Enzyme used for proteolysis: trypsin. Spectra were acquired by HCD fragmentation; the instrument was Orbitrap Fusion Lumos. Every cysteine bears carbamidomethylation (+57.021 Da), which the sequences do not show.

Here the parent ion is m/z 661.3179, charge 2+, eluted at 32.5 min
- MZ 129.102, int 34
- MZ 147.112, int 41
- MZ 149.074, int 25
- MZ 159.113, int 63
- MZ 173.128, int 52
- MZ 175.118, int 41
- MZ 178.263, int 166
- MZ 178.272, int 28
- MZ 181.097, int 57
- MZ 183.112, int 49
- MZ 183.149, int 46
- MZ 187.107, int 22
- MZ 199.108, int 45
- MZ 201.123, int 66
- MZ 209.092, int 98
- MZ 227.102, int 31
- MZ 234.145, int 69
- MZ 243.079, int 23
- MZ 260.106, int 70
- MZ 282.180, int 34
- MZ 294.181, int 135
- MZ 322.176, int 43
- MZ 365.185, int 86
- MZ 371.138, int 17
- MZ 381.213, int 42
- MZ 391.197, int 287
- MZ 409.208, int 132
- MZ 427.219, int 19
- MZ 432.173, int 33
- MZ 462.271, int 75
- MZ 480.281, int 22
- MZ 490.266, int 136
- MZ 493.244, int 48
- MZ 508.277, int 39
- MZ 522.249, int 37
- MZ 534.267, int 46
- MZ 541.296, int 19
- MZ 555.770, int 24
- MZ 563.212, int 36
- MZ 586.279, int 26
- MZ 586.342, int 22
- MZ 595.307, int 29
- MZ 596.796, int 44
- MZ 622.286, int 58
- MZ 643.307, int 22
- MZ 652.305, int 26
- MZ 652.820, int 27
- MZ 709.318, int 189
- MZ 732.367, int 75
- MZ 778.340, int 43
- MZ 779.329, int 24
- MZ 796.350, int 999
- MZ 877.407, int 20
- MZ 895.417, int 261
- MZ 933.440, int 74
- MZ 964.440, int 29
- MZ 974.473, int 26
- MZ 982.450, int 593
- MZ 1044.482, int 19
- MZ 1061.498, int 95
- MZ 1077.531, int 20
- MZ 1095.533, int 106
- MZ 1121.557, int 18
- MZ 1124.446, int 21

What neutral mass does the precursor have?
1320.621 Da. Working: subtract the proton mass 1.00728 from the m/z, then multiply by 2.

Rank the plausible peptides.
{"EPISVSSEQMSK": "99%"}

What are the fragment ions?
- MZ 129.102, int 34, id y1-H2O
- MZ 147.112, int 41, id y1
- MZ 149.074, int 25, id ?
- MZ 159.113, int 63, id int. SV-CO
- MZ 173.128, int 52, id int. IS-CO
- MZ 175.118, int 41, id ?
- MZ 178.263, int 166, id ?
- MZ 178.272, int 28, id ?
- MZ 181.097, int 57, id ?
- MZ 183.112, int 49, id int. IS-H2O
- MZ 183.149, int 46, id ?
- MZ 187.107, int 22, id int. SV
- MZ 199.108, int 45, id a2
- MZ 201.123, int 66, id int. IS
- MZ 209.092, int 98, id b2-H2O
- MZ 227.102, int 31, id b2
- MZ 234.145, int 69, id y2
- MZ 243.079, int 23, id ?
- MZ 260.106, int 70, id int. QM
- MZ 282.180, int 34, id ?
- MZ 294.181, int 135, id ?
- MZ 322.176, int 43, id b3-H2O
- MZ 365.185, int 86, id y3
- MZ 371.138, int 17, id ?
- MZ 381.213, int 42, id ?
- MZ 391.197, int 287, id ?
- MZ 409.208, int 132, id b4-H2O
- MZ 427.219, int 19, id b4
- MZ 432.173, int 33, id int. SSEQ
- MZ 462.271, int 75, id ?
- MZ 480.281, int 22, id ?
- MZ 490.266, int 136, id ?
- MZ 493.244, int 48, id y4
- MZ 508.277, int 39, id b5-H2O
- MZ 522.249, int 37, id ?
- MZ 534.267, int 46, id ?
- MZ 541.296, int 19, id ?
- MZ 555.770, int 24, id ?
- MZ 563.212, int 36, id ?
- MZ 586.279, int 26, id ?
- MZ 586.342, int 22, id ?
- MZ 595.307, int 29, id b6-H2O
- MZ 596.796, int 44, id y11^2
- MZ 622.286, int 58, id y5
- MZ 643.307, int 22, id ?
- MZ 652.305, int 26, id ?
- MZ 652.820, int 27, id ?
- MZ 709.318, int 189, id y6
- MZ 732.367, int 75, id ?
- MZ 778.340, int 43, id y7-H2O
- MZ 779.329, int 24, id y7-NH3
- MZ 796.350, int 999, id y7
- MZ 877.407, int 20, id y8-H2O
- MZ 895.417, int 261, id y8
- MZ 933.440, int 74, id ?
- MZ 964.440, int 29, id y9-H2O
- MZ 974.473, int 26, id ?
- MZ 982.450, int 593, id y9
- MZ 1044.482, int 19, id ?
- MZ 1061.498, int 95, id ?
- MZ 1077.531, int 20, id y10-H2O
- MZ 1095.533, int 106, id y10
- MZ 1121.557, int 18, id ?
- MZ 1124.446, int 21, id ?